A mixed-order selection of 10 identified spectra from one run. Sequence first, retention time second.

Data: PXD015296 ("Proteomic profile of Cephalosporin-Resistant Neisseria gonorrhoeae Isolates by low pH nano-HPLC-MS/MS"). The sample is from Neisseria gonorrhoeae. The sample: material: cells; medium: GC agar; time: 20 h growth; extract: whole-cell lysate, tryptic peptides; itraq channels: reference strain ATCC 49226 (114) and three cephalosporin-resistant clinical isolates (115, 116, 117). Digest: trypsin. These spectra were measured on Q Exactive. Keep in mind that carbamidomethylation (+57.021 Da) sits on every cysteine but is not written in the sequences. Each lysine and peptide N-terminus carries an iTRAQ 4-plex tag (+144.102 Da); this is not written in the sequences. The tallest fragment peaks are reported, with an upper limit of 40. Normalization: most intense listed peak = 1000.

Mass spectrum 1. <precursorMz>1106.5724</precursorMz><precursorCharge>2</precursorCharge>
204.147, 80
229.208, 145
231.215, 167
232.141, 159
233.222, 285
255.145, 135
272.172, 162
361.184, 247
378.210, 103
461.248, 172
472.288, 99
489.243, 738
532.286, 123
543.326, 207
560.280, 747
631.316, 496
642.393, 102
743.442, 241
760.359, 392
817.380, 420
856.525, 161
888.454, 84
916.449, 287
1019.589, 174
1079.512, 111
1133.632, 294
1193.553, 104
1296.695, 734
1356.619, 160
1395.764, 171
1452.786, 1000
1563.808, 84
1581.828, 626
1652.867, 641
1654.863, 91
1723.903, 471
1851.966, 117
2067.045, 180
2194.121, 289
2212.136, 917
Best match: SEQAAEGVYNYITVASLPR
Estimated confidence: high, 99%
Peaks accounted for: a1 (204.147) | b1 (232.141) | y2-NH3 (255.145) | y2 (272.172) | b2 (361.184) | a3 (461.248) | y4 (472.288) | b3 (489.243) | a4 (532.286) | y5 (543.326) | b4 (560.280) | b5 (631.316) | y6 (642.393) | y7 (743.442) | b6 (760.359) | b7 (817.380) | y8 (856.525) | a8 (888.454) | b8 (916.449) | y9 (1019.589) | b9 (1079.512) | y10 (1133.632) | b10 (1193.553) | y11 (1296.695) | b11 (1356.619) | y12 (1395.764) | y13 (1452.786) | y14-H2O (1563.808) | y14 (1581.828) | y15 (1652.867) | y16 (1723.903) | y17 (1851.966) | parent (2212.136)
tR = 83.9 min

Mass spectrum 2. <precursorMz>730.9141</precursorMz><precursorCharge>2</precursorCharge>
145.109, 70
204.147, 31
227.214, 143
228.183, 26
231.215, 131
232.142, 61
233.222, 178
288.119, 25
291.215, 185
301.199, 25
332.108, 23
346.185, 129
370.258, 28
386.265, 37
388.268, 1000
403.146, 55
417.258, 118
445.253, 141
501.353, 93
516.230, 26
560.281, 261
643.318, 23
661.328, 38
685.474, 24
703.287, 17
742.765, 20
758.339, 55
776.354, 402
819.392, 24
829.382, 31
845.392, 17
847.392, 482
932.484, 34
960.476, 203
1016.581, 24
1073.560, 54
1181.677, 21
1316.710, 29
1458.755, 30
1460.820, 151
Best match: SNVDTDAIIPK
Estimated confidence: high, 99%
Peaks accounted for: tag ion (145.109) | a1 (204.147) | b1 (232.142) | int(TDA) (288.119) | y1 (291.215) | int(DTD) (332.108) | b2 (346.185) | y2-H2O (370.258) | y2 (388.268) | int(DTDA) (403.146) | a3 (417.258) | b3 (445.253) | y3 (501.353) | b4 (560.281) | b5-H2O (643.318) | b5 (661.328) | y5 (685.474) | b6-H2O (758.339) | b6 (776.354) | a7 (819.392) | b7-H2O (829.382) | b7 (847.392) | a8 (932.484) | b8 (960.476) | y8 (1016.581) | b9 (1073.560) | parent (1460.820)
tR = 46.5 min

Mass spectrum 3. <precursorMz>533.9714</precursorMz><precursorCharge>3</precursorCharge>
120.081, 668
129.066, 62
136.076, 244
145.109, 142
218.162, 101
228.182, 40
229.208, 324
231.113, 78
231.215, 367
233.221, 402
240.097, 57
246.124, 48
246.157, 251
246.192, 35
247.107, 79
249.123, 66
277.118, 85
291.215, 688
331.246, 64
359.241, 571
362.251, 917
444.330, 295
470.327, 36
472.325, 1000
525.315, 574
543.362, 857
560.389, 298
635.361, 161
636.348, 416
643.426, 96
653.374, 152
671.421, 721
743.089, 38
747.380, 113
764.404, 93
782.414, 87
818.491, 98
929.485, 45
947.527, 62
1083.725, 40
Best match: TLLAQFEQYAK
Estimated confidence: high, 99%
Peaks accounted for: immonium F (120.081) | immonium Y (136.076) | tag ion (145.109) | a1 (218.162) | b1 (246.157) | int(FE-CO) (249.123) | int(FE) (277.118) | y1 (291.215) | a2 (331.246) | b2 (359.241) | y2 (362.251) | a3 (444.330) | b3 (472.325) | y3 (525.315) | b4 (543.362) | y4-H2O (635.361) | y4-NH3 (636.348) | a5 (643.426) | y4 (653.374) | b5 (671.421) | y5-H2O (764.404) | y5 (782.414) | b6 (818.491) | y6 (929.485) | b7 (947.527)
tR = 85.3 min

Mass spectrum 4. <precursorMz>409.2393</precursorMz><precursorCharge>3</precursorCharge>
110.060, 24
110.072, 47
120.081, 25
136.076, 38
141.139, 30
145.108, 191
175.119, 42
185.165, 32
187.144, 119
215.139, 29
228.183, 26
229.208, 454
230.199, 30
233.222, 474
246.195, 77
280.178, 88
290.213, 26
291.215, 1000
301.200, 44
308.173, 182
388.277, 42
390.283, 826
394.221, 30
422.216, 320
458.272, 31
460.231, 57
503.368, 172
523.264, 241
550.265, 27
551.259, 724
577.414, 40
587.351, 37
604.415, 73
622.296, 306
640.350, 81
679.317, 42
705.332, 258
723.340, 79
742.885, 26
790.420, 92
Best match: YNEATLVK
Estimated confidence: high, 99%
Peaks accounted for: immonium Y (136.076) | tag ion (145.108) | int(TL-CO) (187.144) | int(TL) (215.139) | a1 (280.178) | y1 (291.215) | b1 (308.173) | y2 (390.283) | a2 (394.221) | b2 (422.216) | y3 (503.368) | a3 (523.264) | b3 (551.259) | y4 (604.415) | b4 (622.296) | b5-H2O (705.332) | b5 (723.340)
tR = 40.7 min

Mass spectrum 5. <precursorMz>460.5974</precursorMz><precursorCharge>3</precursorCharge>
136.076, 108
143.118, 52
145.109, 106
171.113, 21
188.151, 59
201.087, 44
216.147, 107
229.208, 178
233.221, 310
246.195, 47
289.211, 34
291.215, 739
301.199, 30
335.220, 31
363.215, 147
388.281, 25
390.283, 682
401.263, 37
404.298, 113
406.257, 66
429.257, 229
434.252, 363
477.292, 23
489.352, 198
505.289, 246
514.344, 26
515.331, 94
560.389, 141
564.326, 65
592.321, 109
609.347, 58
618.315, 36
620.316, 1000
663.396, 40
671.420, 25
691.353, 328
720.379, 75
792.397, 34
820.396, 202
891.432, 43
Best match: AFAADAEAVVK
Estimated confidence: high, 99%
Peaks accounted for: int(AV-CO) (143.118) | tag ion (145.109) | int(AV) (171.113) | a1 (188.151) | int(AE) (201.087) | b1 (216.147) | y1 (291.215) | a2 (335.220) | b2 (363.215) | y2 (390.283) | a3 (406.257) | b3 (434.252) | a4 (477.292) | y3 (489.352) | b4 (505.289) | y4 (560.389) | b5 (620.316) | y5-H2O (671.420) | b6 (691.353) | a7 (792.397) | b7 (820.396) | b8 (891.432)
Probably co-isolated: LGNYQMQLK [z=3] - y2 (404.298) | b3 (429.257) | b4 (592.321) | y4 (663.396) | b5 (720.379)
tR = 54.3 min

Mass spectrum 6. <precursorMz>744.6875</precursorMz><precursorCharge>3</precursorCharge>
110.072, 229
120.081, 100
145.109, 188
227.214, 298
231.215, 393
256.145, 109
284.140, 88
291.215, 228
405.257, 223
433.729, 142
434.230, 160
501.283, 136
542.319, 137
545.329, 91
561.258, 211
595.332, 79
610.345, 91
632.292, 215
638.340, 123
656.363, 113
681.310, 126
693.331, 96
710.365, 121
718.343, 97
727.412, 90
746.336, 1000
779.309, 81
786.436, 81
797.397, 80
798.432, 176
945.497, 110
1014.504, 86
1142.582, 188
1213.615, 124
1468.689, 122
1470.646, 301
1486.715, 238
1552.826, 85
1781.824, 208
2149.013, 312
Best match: QCQANPWEEFAANHNK
Estimated confidence: high, 99%
Peaks accounted for: immonium H (110.072) | immonium F (120.081) | tag ion (145.109) | int(PW-CO) (256.145) | int(PW) (284.140) | y1 (291.215) | y2 (405.257) | y3 (542.319) | b3 (561.258) | b4 (632.292) | y4 (656.363) | y5-NH3 (710.365) | a5 (718.343) | b5 (746.336) | y6 (798.432) | y7 (945.497) | y11-H2O (1468.689) | y11 (1486.715) | y14-H2O (1781.824)
tR = 58.6 min

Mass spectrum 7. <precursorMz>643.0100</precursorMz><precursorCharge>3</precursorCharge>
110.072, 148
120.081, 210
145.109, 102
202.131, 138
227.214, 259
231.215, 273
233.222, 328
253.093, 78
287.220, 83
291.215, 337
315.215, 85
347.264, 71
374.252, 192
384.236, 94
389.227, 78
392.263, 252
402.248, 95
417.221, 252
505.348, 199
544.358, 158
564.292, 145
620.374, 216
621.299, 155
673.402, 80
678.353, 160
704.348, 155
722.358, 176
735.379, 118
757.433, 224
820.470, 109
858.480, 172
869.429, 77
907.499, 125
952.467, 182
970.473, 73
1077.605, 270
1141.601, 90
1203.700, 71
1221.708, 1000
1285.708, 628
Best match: GSGAFGTFTVTHDITK
Estimated confidence: high, 99%
Peaks accounted for: immonium H (110.072) | immonium F (120.081) | tag ion (145.109) | b1 (202.131) | int(HD) (253.093) | y1 (291.215) | y2-H2O (374.252) | a4 (389.227) | y2 (392.263) | b4 (417.221) | y3 (505.348) | b5 (564.292) | y4 (620.374) | b7-H2O (704.348) | b7 (722.358) | y5 (757.433) | y6 (858.480) | b8 (869.429) | b9-H2O (952.467) | b9 (970.473)
tR = 58.8 min

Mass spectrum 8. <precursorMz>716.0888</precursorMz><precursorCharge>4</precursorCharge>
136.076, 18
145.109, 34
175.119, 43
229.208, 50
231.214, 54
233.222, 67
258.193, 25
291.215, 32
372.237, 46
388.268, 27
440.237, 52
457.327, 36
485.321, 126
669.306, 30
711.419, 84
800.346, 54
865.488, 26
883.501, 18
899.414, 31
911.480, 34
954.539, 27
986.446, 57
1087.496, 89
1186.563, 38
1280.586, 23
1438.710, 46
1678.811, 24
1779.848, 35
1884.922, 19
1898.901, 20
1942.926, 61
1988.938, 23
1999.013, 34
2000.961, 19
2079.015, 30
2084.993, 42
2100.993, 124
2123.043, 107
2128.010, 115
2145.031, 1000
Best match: INLPEMSAEEVGNM(+15.99)VTSVMNDHQR
Estimated confidence: fairly high, 90%
Lower-ranked matches: INLPEM(+15.99)SAEEVGNMVTSVMNDHQR [very low, 10%]
The doubt is over which residue is modified.
Peaks accounted for (best match): tag ion (145.109) | y1 (175.119) | b1 (258.193) | b2 (372.237) | y3 (440.237) | a3 (457.327) | b3 (485.321) | y5 (669.306) | b5 (711.419) | y6 (800.346) | y7 (899.414) | b7-H2O (911.480) | y8 (986.446) | y9 (1087.496) | y10 (1186.563)
tR = 88.3 min

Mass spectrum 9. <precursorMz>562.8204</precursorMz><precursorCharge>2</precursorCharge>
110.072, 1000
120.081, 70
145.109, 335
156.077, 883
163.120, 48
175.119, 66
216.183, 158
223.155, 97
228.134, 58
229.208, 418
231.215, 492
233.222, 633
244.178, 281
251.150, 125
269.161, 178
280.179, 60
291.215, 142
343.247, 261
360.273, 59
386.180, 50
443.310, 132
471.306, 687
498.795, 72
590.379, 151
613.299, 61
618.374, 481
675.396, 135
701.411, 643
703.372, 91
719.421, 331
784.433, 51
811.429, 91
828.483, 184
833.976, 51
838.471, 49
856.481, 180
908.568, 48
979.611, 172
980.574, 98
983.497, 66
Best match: VVQFTHIH
Estimated confidence: high, 99%
Peaks accounted for: immonium H (110.072) | immonium F (120.081) | tag ion (145.109) | y1 (156.077) | a1 (216.183) | int(VQ) (228.134) | b1 (244.178) | y2-H2O (251.150) | y2 (269.161) | b2 (343.247) | int(FTH) (386.180) | a3 (443.310) | b3 (471.306) | a4 (590.379) | b4 (618.374) | b5-H2O (701.411) | b5 (719.421) | a6 (828.483) | b6-H2O (838.471) | b6 (856.481)
tR = 41.1 min

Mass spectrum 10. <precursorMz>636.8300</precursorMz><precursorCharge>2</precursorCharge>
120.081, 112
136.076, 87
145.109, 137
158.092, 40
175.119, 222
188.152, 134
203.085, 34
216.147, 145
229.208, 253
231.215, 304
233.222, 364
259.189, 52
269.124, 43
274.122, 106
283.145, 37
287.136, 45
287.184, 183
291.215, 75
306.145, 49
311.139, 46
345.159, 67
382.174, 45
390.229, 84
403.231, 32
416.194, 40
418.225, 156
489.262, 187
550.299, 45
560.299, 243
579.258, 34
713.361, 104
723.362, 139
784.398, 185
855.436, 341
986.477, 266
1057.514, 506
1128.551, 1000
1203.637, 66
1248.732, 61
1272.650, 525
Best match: AAMAAYFVER
Estimated confidence: high, 99%
Peaks accounted for: immonium F (120.081) | immonium Y (136.076) | tag ion (145.109) | y1-NH3 (158.092) | y1 (175.119) | a1 (188.152) | int(AM) (203.085) | b1 (216.147) | a2 (259.189) | int(AMA) (274.122) | int(YF-CO) (283.145) | y2-NH3 (287.136) | b2 (287.184) | int(AAY) (306.145) | int(YF) (311.139) | int(AMAA) (345.159) | int(AYF) (382.174) | a3 (390.229) | y3 (403.231) | b3 (418.225) | b4 (489.262) | y4 (550.299) | b5 (560.299) | y5 (713.361) | b6 (723.362) | y6 (784.398) | y7 (855.436) | y8 (986.477) | y9 (1057.514) | parent (1272.650)
tR = 62.7 min